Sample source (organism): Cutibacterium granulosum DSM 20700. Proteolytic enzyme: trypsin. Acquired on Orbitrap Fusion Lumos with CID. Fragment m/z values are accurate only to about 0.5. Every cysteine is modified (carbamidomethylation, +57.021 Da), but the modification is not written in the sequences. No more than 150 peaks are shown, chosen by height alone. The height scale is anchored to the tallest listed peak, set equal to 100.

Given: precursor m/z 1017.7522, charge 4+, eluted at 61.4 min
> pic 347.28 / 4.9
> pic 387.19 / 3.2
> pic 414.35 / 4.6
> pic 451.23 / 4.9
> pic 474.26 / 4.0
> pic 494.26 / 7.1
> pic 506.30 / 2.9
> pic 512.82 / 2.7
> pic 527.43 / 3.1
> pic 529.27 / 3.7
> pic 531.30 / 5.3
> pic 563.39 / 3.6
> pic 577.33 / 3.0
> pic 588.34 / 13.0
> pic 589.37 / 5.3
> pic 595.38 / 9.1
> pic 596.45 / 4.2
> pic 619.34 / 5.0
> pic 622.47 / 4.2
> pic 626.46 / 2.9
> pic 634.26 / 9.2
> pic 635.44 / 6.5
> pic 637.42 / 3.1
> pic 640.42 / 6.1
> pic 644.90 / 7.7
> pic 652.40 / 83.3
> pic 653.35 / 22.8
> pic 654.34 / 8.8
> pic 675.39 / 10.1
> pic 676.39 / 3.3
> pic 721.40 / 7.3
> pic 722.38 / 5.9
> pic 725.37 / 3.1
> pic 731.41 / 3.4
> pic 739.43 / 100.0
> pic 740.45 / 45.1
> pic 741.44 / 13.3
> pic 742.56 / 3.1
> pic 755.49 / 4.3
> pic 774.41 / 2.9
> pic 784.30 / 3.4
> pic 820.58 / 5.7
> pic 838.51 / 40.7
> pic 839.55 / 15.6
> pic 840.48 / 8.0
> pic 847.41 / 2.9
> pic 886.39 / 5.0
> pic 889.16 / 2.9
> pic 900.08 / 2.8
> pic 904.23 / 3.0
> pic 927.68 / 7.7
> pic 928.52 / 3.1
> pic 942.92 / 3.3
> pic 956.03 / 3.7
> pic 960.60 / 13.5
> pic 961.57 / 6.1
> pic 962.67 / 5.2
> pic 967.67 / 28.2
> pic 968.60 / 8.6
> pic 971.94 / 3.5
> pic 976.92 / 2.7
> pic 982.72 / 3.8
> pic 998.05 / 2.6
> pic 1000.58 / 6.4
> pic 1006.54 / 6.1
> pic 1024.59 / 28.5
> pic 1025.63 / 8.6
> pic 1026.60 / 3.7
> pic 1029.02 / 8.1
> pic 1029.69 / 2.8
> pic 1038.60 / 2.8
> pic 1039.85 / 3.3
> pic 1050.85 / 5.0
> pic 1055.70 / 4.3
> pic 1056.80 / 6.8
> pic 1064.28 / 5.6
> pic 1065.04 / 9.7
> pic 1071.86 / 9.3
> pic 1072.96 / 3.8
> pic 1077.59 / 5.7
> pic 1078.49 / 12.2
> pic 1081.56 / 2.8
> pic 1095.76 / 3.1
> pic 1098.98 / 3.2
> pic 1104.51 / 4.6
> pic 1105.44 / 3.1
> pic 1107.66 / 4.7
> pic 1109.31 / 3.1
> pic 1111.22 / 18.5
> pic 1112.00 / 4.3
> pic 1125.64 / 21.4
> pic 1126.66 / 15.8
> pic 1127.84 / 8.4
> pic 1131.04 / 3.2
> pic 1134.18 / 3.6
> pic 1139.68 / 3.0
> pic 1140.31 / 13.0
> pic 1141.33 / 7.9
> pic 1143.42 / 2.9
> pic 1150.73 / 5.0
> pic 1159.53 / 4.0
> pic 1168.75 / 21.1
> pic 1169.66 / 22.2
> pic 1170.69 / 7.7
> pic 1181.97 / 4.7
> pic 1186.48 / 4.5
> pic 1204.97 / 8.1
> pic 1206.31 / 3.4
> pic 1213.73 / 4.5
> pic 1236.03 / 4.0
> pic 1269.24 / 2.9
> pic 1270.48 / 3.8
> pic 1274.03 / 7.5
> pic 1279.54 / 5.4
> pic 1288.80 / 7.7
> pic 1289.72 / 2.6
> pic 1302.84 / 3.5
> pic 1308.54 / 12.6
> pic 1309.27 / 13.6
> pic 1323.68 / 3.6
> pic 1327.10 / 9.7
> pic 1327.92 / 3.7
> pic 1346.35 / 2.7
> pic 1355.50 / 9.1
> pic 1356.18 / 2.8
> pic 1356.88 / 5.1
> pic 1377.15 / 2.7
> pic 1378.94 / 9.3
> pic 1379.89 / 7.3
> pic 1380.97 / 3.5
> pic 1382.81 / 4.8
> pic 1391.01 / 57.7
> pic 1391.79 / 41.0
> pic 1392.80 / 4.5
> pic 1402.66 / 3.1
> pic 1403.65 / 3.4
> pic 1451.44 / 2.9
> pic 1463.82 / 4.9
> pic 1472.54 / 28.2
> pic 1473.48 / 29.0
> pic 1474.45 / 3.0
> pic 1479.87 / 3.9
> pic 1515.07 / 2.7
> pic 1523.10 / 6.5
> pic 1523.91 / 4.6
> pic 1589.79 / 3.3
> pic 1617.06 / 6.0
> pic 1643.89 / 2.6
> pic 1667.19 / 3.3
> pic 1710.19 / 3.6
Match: SVQVLIDGDKLPITYGAQDISAHDDGAYTGEVSGTM[Oxidation]LSK
Probability correct: 0.99
Close rivals: none found
PTMs: oxidation on M36 | Mass error: +2.8 ppm | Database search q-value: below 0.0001 | From protein: Triosephosphate isomerase (tpiA, U1GGV1) | Protein's organism: Cutibacterium granulosum | Order not fixed by the main ion series: S1-V4, G8-K10, P12-I13, Y15-D24, G30-E31, L37-K39
Peak labels: y_3 = 347.28; b_4 = 414.35; y_4 = 494.26; b_5 = 527.43; y_5-H2O = 577.33; y_5 = 595.38; y_5 isotope = 596.45; b_6-H2O = 622.47; b_6 = 640.42; y_6 = 652.40; y_6 isotope = 653.35; y_7-H2O = 721.40; y_7 = 739.43; y_7 isotope = 740.45; b_7 = 755.49; y_8 = 838.51; y_8 isotope = 839.55; y_9 or y_28+++ = 967.67; y_10-H2O = 1006.54; y_10 = 1024.59; y_10 isotope = 1025.63; b_10-NH3 = 1038.60; b_10 = 1055.70; y_11 = 1125.64; y_11 isotope = 1126.66; b_11-H2O = 1150.73; b_11 = 1168.75; b_24++ = 1269.24; b_25++ = 1327.10; b_26++ = 1355.50; b_13 = 1378.94; b_13 isotope = 1379.89; b_27++ = 1391.01; b_28++ = 1472.54; b_14 = 1479.87